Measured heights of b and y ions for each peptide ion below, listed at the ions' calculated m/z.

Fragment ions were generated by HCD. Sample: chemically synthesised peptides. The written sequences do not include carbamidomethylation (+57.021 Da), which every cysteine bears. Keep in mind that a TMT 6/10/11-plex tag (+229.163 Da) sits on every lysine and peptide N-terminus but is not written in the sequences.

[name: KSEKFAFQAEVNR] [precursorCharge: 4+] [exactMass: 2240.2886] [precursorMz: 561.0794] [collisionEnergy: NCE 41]
175.119:670(y1)  289.162:110(y2)  294.218:120(b1++)  337.734:60(b2++)  387.592:180(b4+++)  388.230:420(y3)
402.255:210(b3++)  436.615:320(b5+++)  460.294:690(b6+++)  509.316:440(b7+++)  517.273:230(y4)  552.003:1000(b8+++)
575.682:410(b9+++)  580.884:60(b4++)  587.428:70(b1)  588.310:590(y5)  618.696:470(b10+++)  654.418:130(b5++)
689.733:350(b12+++)  689.937:210(b6++)  716.369:280(y6)  719.904:130(y10++)  763.471:170(b7++)  784.425:80(y11++)
803.503:50(b3)  827.500:150(b8++)  863.019:60(b9++)  863.437:260(y7)  927.540:110(b10++)  934.474:180(y8)
1081.542:110(y9)
$$$$

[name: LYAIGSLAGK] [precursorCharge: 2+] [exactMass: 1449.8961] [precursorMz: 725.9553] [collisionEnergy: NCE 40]
343.254:920(b1)  376.276:230(y1)  433.297:520(y2)  504.334:470(y3)  506.318:840(b2)  577.355:1000(b3)
617.418:190(y4)  690.439:350(b4)  704.450:200(y5)  747.460:210(b5)  761.472:740(y6)  834.492:250(b6)
874.556:310(y7)  945.593:260(y8)  947.576:110(b7)  1018.613:110(b8)  1075.635:40(b9)  1108.656:270(y9)
$$$$

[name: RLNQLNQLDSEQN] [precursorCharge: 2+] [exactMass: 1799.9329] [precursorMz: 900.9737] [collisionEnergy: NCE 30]
133.061:30(y1)  261.119:110(y2)  386.271:50(b1)  390.162:10(y3)  477.194:20(y4)  484.796:30(b6++)
499.355:20(b2)  548.825:130(b7++)  592.221:20(y5)  605.367:110(b8++)  613.398:40(b3)  662.880:1000(b9++)
705.305:20(y6)  706.396:120(b10++)  741.457:50(b4)  770.918:410(b11++)  833.364:20(y7)  834.947:490(b12++)
854.541:90(b5)  947.406:20(y8)  968.584:100(b6)  1096.642:90(b7)  1209.727:100(b8)  1324.753:140(b9)
1411.786:40(b10)  1540.828:90(b11)
$$$$

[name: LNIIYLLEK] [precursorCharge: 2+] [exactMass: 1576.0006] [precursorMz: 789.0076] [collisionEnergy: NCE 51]
343.254:480(b1)  376.276:140(y1)  457.297:1000(b2)  505.318:70(y2)  570.381:310(b3)  618.402:40(y3)
683.465:140(b4)  731.486:20(y4)  846.529:50(b5)  894.550:10(y5)
$$$$

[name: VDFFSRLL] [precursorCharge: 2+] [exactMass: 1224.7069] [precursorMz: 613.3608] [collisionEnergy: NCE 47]
132.102:50(y1)  245.186:80(y2)  329.239:190(b1)  401.287:50(y3)  444.266:1000(b2)  488.319:50(y4)
491.271:40(b6++)  591.334:520(b3)  635.388:40(y5)  738.402:190(b4)  782.456:280(y6)  825.434:90(b5)
897.483:60(y7)
$$$$

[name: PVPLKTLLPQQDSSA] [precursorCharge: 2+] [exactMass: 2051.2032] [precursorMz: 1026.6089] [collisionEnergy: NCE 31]
177.087:10(y2)  327.223:20(b1)  426.291:650(b2)  507.205:100(y5)  604.413:350(b7++)  635.263:20(y6)
636.428:50(b4)  660.955:1000(b8++)  709.481:30(b9++)  732.316:760(y7)  773.510:200(b10++)  813.967:10(y13++)
837.540:170(b11++)  845.400:100(y8)  895.053:410(b12++)  938.569:150(b13++)  982.085:130(b14++)  993.686:70(b5)
1094.734:50(b6)  1207.818:170(b7)  1320.902:450(b8)  1416.790:10(y11)  1546.013:10(b10)  1626.926:60(y13)
$$$$

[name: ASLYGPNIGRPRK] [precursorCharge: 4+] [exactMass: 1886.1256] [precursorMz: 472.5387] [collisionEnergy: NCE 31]
301.207:44(b1)  315.218:89(y3++)  319.217:22(y6+++)  376.276:133(y1)  388.239:267(b2)  389.582:467(y8+++)
408.589:511(y9+++)  421.780:133(y5++)  462.944:178(y10+++)  478.322:89(y6++)  500.638:22(y11+++)  501.323:1000(b3)
504.626:44(b12+++)  529.649:67(y12+++)  535.343:222(y7++)  583.870:400(y8++)  612.380:622(y9++)  629.859:133(b10++)
664.387:289(b4)  693.912:156(y10++)  721.408:489(b5)  793.970:22(y12++)  932.504:44(b7)
$$$$

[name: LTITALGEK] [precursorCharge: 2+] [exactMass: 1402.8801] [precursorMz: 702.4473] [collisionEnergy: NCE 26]
343.254:1000(b1)  376.276:600(y1)  444.302:420(b2)  505.318:140(y2)  557.386:730(b3)  562.340:870(y3)
658.434:390(b4)  675.424:580(y4)  729.471:510(b5)  746.461:420(y5)  842.555:620(b6)  847.509:660(y6)
899.576:50(b7)  1028.619:340(b8)  1061.640:770(y8)
$$$$

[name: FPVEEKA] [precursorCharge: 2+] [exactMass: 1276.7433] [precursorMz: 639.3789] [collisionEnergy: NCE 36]
377.239:480(b1)  447.313:140(y2)  451.263:20(y6++)  474.291:30(b2)  573.360:40(b3)  576.355:140(y3)
594.855:30(b6++)  702.402:70(b4)  705.398:170(y4)  804.466:80(y5)  831.445:70(b5)  901.519:1000(y6)
$$$$